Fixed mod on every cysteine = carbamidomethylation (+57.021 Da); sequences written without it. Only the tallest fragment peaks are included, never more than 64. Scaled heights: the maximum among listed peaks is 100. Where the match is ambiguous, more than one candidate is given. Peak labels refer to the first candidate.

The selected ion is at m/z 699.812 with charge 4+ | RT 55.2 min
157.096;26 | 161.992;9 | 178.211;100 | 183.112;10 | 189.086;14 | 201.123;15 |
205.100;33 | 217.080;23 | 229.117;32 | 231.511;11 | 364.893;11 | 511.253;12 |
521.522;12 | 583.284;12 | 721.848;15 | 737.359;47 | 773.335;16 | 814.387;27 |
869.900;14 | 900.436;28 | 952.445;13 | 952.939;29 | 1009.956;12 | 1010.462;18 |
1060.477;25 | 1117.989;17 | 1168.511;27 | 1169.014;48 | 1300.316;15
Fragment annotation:
y4 583.284
y6 737.359
y12^2+ 814.387
y14^2+ 952.445
y15^2+ 1009.956
y16^2+ 1060.477
y17^2+ 1117.989
y18^2+ 1168.511
b2 229.117
y13-H2O^2+ 869.900
a2 201.123
internal DT-CO 189.086
internal DT 217.080
y14^2+ isotope 952.939
y15^2+ isotope 1010.462
y18^2+ isotope 1169.014
Assignment: IDTMTDTDFEWFEHKYPGWYSK
Estimated confidence: 0.90
Alternatives: n/a
Modified residues: none; Intensity explained: 56%; Bond coverage: 9 of 21; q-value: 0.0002; From protein: Propane 2-monooxygenase, hydroxylase component large subunit (mimA, A0QTU8); Residues: 350-371; Taxon: Mycolicibacterium smegmatis; Observed mass: 2795.219 Da; Residues whose order the peaks leave open: I1-D2, T3-M4, F9-E10, W11-Y16, P17-G18, W19-K22

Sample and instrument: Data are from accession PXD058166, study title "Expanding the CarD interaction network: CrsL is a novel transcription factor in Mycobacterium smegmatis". Species: Mycolicibacterium smegmatis. Recorded for this sample: material: cells; genotype: wild type (untagged); time: stationary phase (24 h); medium: Middlebrook 7H9 with 0.2% glycerol and 0.05% Tween 80; extract: anti-FLAG immunoprecipitation eluate. Proteolysis was carried out with trypsin. Fragmentation was carried out by HCD, with Orbitrap Fusion Lumos as the instrument.